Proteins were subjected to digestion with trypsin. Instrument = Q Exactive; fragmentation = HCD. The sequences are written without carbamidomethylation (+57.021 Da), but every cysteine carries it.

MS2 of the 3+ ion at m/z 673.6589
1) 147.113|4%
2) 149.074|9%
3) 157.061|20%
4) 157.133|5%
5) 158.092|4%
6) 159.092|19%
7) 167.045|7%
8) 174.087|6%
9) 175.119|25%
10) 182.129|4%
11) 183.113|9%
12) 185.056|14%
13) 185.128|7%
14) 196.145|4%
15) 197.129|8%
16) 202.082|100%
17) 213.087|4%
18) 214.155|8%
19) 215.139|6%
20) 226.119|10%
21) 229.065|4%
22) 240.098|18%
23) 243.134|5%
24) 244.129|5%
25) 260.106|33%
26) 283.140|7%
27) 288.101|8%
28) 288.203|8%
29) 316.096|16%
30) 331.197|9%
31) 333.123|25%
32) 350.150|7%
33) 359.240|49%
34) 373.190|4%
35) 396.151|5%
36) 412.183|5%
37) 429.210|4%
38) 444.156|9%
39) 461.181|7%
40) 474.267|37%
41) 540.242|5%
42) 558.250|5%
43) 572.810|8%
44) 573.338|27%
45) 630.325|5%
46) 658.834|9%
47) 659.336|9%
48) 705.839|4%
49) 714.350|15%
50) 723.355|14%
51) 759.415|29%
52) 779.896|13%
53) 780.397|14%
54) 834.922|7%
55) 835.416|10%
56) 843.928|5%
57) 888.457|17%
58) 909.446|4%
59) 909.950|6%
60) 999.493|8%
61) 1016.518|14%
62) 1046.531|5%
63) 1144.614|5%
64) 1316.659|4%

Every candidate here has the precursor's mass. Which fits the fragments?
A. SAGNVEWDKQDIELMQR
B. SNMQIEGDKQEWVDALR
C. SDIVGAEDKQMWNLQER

B
How many b and y ions does each candidate match? 3 for A, 20 for B and 2 for C.

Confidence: very strong
What each peak is: 175.119 y1 | 288.203 y2 | 359.240 y3 | 474.267 y4 | 573.338 y5 | 759.415 y6 | 888.457 y7 | 1016.518 y8 | 1144.614 y9 | 572.810 y9 2+ | 630.325 y10 2+ | 1316.659 y11 | 658.834 y11 2+ | 723.355 y12 2+ | 779.896 y13 2+ | 843.928 y14 2+ | 909.446 y15 2+ | 202.082 b2 | 333.123 b3 | 461.181 b4 | 158.092 y1-NH3 | 999.493 y8-NH3 | 714.350 y12-H2O 2+ | 834.922 y14-H2O 2+ | 835.416 y14-NH3 2+ | 185.056 b2-NH3 | 316.096 b3-NH3 | 444.156 b4-NH3 | 174.087 a2 | 157.133 internal AL-CO | 185.128 internal AL | 215.139 internal IE-CO | 243.134 internal IE | 244.129 internal DK | 260.106 internal MQ | 373.190 internal MQI | 429.210 internal GDKQ | 159.092 immonium W | 659.336 y11 2+ M+1 | 780.397 y13 2+ M+1 | 909.950 y15 2+ M+1